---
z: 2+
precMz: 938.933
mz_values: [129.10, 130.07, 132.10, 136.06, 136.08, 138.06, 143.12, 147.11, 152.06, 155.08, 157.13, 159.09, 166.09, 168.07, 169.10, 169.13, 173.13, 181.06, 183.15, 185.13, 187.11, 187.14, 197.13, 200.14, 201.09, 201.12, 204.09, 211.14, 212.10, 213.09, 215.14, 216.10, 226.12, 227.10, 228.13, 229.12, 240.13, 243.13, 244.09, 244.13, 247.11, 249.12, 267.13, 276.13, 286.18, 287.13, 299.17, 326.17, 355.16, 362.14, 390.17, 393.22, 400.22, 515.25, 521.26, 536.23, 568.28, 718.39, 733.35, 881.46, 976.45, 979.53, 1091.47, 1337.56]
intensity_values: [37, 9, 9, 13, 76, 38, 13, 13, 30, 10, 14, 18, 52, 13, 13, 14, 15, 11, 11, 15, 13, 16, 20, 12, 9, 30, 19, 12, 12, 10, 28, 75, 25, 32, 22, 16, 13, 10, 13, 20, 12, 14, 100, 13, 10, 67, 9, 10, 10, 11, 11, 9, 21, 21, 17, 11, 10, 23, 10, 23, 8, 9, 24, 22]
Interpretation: SQALDAFDGADYTAAITF (confidence 99%)
Mods: none
Formula: C84H121N19O30
Theoretical neutral mass: 1875.8527 Da
Intensity explained: 43%
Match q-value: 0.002
From protein: DnaJ homolog subfamily C member 3 (Dnajc3, Q91YW3)
Position in protein: 159-176
Precursor neutral mass: 1875.851 Da
Peptide ends: one end was not made by the enzyme
Stretches of unproven order: S1-Q2, A6-F7, D8-A10, Y12-I16
Peaks accounted for:
m/z 166.09: y1
m/z 267.13: y2
m/z 216.10: b2
m/z 287.13: b3
m/z 400.22: b4
m/z 515.25: b5
m/z 733.35: b7
m/z 976.45: b10
m/z 1091.47: b11
m/z 249.12: y2-H2O
m/z 568.28: b6-H2O
m/z 1337.56: b13-H2O
m/z 226.12: internal-TAA-H2O
m/z 244.09: internal-DGA
m/z 244.13: internal-TAA
m/z 286.18: internal-AIT
m/z 136.08: immonium Y

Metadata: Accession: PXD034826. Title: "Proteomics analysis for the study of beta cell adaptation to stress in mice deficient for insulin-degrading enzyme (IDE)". The sample was prepared from Mus musculus. Experimental condition: strain: NOD; material: pancreatic islets. Protease for the digest: trypsin. For these measurements the instrument was timsTOF. Note that fragments of known charge are reported as if singly charged.